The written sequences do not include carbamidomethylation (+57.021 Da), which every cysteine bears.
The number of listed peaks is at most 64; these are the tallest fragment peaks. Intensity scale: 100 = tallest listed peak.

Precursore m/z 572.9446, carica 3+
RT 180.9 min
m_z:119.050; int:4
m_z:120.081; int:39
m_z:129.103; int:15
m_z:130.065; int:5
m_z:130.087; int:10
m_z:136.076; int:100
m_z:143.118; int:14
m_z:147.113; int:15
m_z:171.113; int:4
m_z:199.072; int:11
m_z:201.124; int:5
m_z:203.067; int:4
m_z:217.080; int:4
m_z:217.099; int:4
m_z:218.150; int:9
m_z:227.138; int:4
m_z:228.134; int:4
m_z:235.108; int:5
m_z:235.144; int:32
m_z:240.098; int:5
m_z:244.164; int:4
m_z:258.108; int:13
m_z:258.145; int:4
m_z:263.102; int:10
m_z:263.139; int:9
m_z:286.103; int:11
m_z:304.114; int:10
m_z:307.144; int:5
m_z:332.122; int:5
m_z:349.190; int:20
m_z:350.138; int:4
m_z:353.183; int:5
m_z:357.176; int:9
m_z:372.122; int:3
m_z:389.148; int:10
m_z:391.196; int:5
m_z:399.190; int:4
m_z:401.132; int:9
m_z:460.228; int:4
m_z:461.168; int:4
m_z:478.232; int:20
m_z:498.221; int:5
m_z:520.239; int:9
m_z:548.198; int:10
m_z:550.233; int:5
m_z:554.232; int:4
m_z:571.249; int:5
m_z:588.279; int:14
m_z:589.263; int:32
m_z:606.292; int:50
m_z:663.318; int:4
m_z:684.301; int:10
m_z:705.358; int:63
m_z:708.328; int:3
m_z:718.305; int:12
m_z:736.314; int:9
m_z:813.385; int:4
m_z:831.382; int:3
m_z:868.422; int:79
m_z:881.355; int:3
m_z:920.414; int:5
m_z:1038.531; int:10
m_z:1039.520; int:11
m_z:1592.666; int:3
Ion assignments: {"147.11": "y1+ +K", "218.15": "y2+ +A", "349.19": "y3+ +M", "478.23": "y4+ +E", "606.29": "y5+ +Q", "705.36": "y6+ +V", "353.18": "y6++", "868.42": "y7+ +Y", "1038.53": "y9+ +GI", "263.10": "b2+ +FD", "350.14": "b3+ +S", "736.31": "b7+", "129.10": "y1-H2O+", "130.09": "y1-NH3+", "201.12": "y2-NH3+", "588.28": "y5-H2O+", "589.26": "y5-NH3+", "332.12": "b3-H2O+", "461.17": "b4-H2O+", "548.20": "b5-H2O+", "718.31": "b7-H2O+", "831.38": "b8-H2O+", "235.11": "a2+", "143.12": "IG-CO internal", "171.11": "IG internal", "199.07": "SE-H2O internal", "203.07": "DS internal", "217.08": "SE internal", "228.13": "VQ internal", "235.14": "YV-CO internal", "240.10": "QE-H2O internal", "258.11": "QE internal", "258.15": "SIG internal", "263.14": "YV internal", "286.10": "SES-H2O internal", "304.11": "SES internal", "357.18": "VQE internal", "389.15": "QEM internal", "391.20": "YVQ internal", "520.24": "YVQE internal", "120.08": "imm F", "136.08": "imm Y"}
Assignment: FDSESIGIYVQEMAK
Probability: 99%
Mods: none; Elemental formula: C76H117N17O26S; Theoretical neutral mass: 1715.8076 Da; Precursor error: +2.5 ppm; Bond coverage: 11 of 14; Order not shown by the fragments: F1-D2, E4-I6

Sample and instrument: Biological source: Homo sapiens. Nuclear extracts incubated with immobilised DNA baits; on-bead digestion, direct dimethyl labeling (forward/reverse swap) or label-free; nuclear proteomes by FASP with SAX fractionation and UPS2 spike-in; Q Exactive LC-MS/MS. Conditions of this sample: material: peripheral blood mononuclear cell nuclear extract; treatment: none (nuclear proteome); extract: nuclear extract, FASP digest; method: label-free, SAX fractionation; fraction: SAX pH 3. Fragmentation = HCD.